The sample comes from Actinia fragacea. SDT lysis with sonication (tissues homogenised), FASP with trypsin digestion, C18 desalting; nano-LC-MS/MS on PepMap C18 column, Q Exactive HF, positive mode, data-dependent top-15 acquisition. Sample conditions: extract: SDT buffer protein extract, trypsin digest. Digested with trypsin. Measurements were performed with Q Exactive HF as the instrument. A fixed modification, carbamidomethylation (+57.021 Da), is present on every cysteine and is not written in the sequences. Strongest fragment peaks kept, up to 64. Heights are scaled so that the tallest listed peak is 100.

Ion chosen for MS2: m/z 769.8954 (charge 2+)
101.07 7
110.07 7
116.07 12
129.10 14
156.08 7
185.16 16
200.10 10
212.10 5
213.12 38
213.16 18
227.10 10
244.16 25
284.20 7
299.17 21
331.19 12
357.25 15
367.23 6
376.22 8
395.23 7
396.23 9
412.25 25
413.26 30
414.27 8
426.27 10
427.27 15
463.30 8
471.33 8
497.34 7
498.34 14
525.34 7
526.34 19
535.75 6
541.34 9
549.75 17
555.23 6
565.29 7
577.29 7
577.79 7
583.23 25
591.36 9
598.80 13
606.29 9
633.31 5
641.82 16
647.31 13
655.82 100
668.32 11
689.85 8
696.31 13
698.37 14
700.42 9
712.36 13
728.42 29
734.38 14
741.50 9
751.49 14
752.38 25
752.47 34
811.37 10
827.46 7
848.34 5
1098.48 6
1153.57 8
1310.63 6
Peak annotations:
655.82 → b11²⁺
728.42 → b6
583.23 → internal PPCNN
213.16 → b2
185.16 → a2
598.80 → b10²⁺
696.31 → internal PPCNNI
712.36 → b12²⁺
647.31 → b11-NH3²⁺
116.07 → y1
811.37 → y7
591.36 → b5
700.42 → a6
463.30 → b4
110.07 → imm H
101.07 → imm Q
1310.63 → b11
Suggested sequence: VILHQHPPCNNIP
Est. probability: 0.99
Mods: only the fixed ones | Formula: C68H107N21O18S | Precursor error: -4.0 ppm | Explained intensity: 35% | From protein: Failed axon connections homolog (LOC116292858, A0A6P8HM51) | Peptide ends: one end was not made by the enzyme